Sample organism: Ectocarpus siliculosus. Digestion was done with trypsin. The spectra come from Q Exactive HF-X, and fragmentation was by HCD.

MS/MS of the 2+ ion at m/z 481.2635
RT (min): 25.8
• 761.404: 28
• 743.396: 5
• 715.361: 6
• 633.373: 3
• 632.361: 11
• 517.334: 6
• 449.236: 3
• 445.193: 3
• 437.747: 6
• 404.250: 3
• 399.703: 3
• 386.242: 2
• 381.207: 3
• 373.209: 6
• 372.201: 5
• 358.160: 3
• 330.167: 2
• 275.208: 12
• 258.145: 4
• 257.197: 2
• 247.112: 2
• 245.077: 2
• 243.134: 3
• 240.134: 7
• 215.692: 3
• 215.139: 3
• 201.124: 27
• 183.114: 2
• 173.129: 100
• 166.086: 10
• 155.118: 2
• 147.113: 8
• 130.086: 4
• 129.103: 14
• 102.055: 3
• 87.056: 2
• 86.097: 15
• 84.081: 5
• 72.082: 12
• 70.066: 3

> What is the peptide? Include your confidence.
SLEDIEKK [99%]

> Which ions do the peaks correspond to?
147.113  y1
275.208  y2
404.250  y3
517.334  y4
632.361  y5
761.404  y6
381.207  y6 2+
437.747  y7 2+
201.124  b2
330.167  b3
445.193  b4
129.103  y1-H2O
130.086  y1-NH3
257.197  y2-H2O
386.242  y3-H2O
743.396  y6-H2O
372.201  y6-H2O 2+
183.114  b2-H2O
173.129  a2
215.139  int(LE-CO)
240.134  int(EK-H2O)
243.134  int(LE)
245.077  int(ED)
258.145  int(EK)
358.160  int(LED)
84.081  imm. K-NH3
86.097  imm. L/I
102.055  imm. E

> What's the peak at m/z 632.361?
The annotation at m/z 632.361 is y5, which stands for the last 5 residues (DIEKK), charge 1+.

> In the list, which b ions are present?
b2, b3 and b4.

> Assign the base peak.
The peak at m/z 173.129 is a2: the first 2 residues (SL), charge 1+, minus CO.